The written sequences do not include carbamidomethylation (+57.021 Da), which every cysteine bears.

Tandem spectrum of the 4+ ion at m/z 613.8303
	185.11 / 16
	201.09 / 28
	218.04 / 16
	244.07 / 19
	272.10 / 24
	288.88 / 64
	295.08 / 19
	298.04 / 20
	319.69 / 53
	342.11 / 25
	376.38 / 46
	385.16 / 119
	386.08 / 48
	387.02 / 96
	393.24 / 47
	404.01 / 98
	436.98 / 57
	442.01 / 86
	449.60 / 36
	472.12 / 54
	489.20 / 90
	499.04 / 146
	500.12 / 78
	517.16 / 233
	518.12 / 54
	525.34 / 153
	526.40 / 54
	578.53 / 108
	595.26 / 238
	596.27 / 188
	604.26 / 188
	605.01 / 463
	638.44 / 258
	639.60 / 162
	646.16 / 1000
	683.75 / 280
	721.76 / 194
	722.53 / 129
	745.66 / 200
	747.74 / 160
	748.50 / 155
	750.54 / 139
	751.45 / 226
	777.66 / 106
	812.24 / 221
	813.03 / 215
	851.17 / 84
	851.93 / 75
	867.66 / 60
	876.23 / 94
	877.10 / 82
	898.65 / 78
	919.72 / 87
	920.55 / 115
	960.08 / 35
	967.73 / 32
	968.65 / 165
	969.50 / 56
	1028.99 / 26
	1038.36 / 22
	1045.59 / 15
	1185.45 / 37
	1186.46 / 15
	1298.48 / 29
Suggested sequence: CGADIPSQEADK[Label:2H(4)]MFFLIEK[Label:2H(4)]IK[Label:2H(4)]
Chance of being right: 99%
Other candidates: none found
Modifications: a SILAC label on K12, a SILAC label on K19 and a SILAC label on K21
Chemical formula: C109H162[2H]12N26O33S2
Precursor mass error: -0.4 ppm
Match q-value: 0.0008
Precursor neutral mass: 2451.292 Da
Residues the ladder does not order: C1-G2, P6-E9, A10-D11, K12-M13, K19-K21
Fragment annotation:
m/z 525.34: y4
m/z 638.44: y5
m/z 319.69: y5(2+)
m/z 751.45: y6
m/z 376.38: y6(2+)
m/z 898.65: y7
m/z 1045.59: y8
m/z 436.98: y10(3+)
m/z 747.74: y12(2+)
m/z 968.65: y16(2+)
m/z 646.16: y16(3+)
m/z 683.75: y17(3+)
m/z 218.04: b2
m/z 288.88: b3
m/z 404.01: b4
m/z 517.16: b5
m/z 777.66: b14(2+)
m/z 851.17: b15(2+)
m/z 1028.99: b18(2+)
m/z 867.66: y14-18(2+)
m/z 489.20: a5
m/z 499.04: y12(3+) or b5-18
m/z 812.24: b8-17 or y13(2+)
m/z 518.12: b5+i
m/z 526.40: y4+i

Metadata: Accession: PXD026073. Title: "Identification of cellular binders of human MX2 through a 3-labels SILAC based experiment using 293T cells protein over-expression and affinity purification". Source organism: Homo sapiens. The sample: strain: 293T; material: cell lysate; extract: streptavidin affinity purification. Cleavage enzyme: trypsin. MS/MS acquired on LTQ Orbitrap Velos. Fragment masses are of low resolution, good to about 0.5 m/z.